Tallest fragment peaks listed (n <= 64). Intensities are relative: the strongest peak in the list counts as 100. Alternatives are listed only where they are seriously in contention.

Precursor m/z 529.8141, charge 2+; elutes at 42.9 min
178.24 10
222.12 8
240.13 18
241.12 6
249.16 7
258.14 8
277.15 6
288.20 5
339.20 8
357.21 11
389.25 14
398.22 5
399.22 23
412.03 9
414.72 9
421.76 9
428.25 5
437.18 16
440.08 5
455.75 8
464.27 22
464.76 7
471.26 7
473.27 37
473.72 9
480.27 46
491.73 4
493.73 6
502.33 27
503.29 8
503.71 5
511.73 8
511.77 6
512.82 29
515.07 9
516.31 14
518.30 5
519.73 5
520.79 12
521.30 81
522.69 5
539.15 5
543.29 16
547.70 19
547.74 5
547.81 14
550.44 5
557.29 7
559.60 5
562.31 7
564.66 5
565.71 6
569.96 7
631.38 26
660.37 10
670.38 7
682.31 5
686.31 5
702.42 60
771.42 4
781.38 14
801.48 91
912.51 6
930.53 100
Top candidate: KEVAELTRL [very strong, 99%]
Modified residues: none | Formula: C46H83N13O15 | Calculated mass: 1057.6132 Da | Error: +0.5 ppm | Explained intensity: 53% | From protein: Spectrin beta chain, non-erythrocytic 1 (SPTBN1, Q01082) | Residues: 832-840 | Species: Homo sapiens | Observed mass: 1057.614 Da | Order not fixed by the main ion series: none
Fragment assignments:
930.53,y8
801.48,y7
521.30,precursor-NH3(2+)
702.42,y6
502.33,y4
631.38,y5
464.27,b8(2+)
240.13,b2-H2O
389.25,y3
357.21,b3
339.20,b3-H2O
455.75,b8-NH3(2+)
258.14,b2
670.38,b6
557.29,b5
241.12,b2-NH3
912.51,y8-H2O
428.25,b4
288.20,y2
771.42,b7

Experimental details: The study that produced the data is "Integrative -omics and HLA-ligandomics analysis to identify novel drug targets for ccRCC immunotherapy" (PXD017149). The sample derives from Homo sapiens. Experimental condition: material: kidney tumor tissue; clinical group: clear cell renal cell carcinoma. The experiment did not involve protease digestion of the sample. Fragment spectra were generated by CID and measured on LTQ Orbitrap.